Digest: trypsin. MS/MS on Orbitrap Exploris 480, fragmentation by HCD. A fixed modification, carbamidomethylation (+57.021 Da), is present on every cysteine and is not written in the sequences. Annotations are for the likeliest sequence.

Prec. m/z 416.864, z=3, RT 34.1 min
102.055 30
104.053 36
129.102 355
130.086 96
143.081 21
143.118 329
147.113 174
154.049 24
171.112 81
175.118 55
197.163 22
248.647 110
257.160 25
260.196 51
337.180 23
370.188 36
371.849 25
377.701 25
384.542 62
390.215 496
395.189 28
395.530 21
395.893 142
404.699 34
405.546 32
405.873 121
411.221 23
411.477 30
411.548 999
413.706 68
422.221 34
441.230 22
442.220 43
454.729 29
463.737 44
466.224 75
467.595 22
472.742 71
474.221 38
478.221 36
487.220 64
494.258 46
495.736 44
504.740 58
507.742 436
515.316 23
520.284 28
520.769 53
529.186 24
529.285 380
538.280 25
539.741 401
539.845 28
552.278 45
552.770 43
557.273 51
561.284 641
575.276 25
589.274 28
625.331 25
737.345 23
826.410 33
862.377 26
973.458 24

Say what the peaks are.
175.118 = y_1, 337.180 = y_5²⁺, 466.224 = y_7²⁺, 539.741 = y_8²⁺, 589.274 = y_9²⁺, 171.112 = b_2, 507.742 = y_8-CH4SO²⁺, 557.273 = y_9-CH4SO²⁺, 143.118 = a_2, 395.530 = precursor-CH4SO³⁺, 102.055 = Imm-E, 104.053 = Imm-M

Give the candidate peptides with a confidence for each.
{"AVM(ox)EEMRPNR": "85%", "AVMEEM(ox)RPNR": "10%"}
Positional isomers that this scan does not fully resolve.

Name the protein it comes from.
DUF4890 domain-containing protein (HMPREF2531_02940, A0A139L9J7, Bacteroides intestinalis), residues 58 to 67; the same sequence is also encoded elsewhere (other genes: 3).

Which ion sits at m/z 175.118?
The peak at m/z 175.118 belongs to y_1, i.e. the last residue (R), charge 1+.

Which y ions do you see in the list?
y1, y5, y7, y8 and y9.